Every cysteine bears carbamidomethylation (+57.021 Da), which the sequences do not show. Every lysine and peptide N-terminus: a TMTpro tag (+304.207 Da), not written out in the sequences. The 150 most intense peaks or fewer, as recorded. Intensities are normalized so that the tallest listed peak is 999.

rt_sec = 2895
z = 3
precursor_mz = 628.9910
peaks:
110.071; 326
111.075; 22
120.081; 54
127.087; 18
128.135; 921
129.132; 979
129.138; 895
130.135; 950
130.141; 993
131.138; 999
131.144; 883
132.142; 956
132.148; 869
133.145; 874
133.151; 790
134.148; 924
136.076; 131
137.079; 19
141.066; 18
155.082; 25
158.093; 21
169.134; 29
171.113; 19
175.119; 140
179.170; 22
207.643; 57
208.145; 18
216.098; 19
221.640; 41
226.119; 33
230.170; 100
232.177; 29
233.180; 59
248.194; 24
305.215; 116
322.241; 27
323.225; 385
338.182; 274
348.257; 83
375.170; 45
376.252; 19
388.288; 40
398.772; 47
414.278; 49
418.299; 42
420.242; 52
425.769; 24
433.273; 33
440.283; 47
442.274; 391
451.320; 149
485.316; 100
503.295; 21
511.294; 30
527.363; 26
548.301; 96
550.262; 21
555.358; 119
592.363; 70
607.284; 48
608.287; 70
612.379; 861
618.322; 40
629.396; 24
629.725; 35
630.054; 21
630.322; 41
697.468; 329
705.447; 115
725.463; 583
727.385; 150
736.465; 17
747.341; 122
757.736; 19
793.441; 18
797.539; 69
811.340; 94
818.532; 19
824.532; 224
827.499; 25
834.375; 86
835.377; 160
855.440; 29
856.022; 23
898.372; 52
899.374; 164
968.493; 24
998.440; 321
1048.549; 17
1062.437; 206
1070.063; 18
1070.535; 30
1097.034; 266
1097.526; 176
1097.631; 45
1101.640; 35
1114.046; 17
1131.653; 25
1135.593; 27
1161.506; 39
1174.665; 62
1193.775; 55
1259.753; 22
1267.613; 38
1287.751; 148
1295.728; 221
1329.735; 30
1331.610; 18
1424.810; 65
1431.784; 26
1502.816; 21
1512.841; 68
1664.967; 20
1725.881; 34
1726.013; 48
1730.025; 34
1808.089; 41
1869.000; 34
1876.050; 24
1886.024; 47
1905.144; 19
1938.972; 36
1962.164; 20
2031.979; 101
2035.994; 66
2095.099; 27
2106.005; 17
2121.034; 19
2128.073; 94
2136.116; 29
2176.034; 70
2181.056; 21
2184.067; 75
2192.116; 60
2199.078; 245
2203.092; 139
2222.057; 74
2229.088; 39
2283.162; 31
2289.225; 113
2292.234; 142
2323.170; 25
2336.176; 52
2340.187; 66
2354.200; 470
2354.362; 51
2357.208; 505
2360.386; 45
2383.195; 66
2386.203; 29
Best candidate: HIGLVYSGM[+15.9949]GPDYR
Confidence in the match: 0.99
Close rivals: none found
Molecular formula: C78[13C]7H130N20[15N]2O24S | Theoretical neutral mass: 1883.9525 Da | Precursor mass error: -0.7 ppm | Intensity explained: 66% | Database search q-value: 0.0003 | Neutral mass: 1883.951 Da | Order taken from the database: P11-D12
Ion assignments: {"131.138": "reporter ion", "130.141": "reporter ion", "129.132": "reporter ion", "132.142": "reporter ion", "130.135": "reporter ion", "134.148": "reporter ion", "128.135": "reporter ion", "129.138": "reporter ion", "131.144": "reporter ion", "133.145": "reporter ion", "132.148": "reporter ion", "612.379": "b3", "133.151": "reporter ion", "725.463": "b4", "442.274": "b1", "697.468": "a4", "110.071": "immonium H", "338.182": "y2", "824.532": "b5", "175.119": "y1", "136.076": "immonium Y", "747.341": "y7-CH4SO", "555.358": "b2", "305.215": "intact tag", "811.340": "y7", "834.375": "y8-CH4SO", "898.372": "y8", "414.278": "a1", "607.284": "y5", "221.640": "b1^2", "527.363": "a2", "1131.653": "b8", "111.075": "immonium H M+1", "550.262": "y4", "158.093": "y1-NH3", "137.079": "immonium Y M+1"}

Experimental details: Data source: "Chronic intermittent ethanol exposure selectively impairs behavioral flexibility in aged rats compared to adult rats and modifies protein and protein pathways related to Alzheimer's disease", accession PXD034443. Origin (species): Rattus norvegicus. Hippocampus homogenized in 8 M urea/HEPES by sonication, reduced with TCEP, alkylated with iodoacetamide, trypsin digested; TMTpro labelled, fractionated, phosphopeptides enriched for phospho runs; analysed on Q Exactive HF. Conditions of this sample: material: hippocampus; time: aged (70 weeks old at start); tmt mix: ethanol gavage and water gavage rats; fraction: 7. Digestion: trypsin. The measurements were made on Q Exactive HF.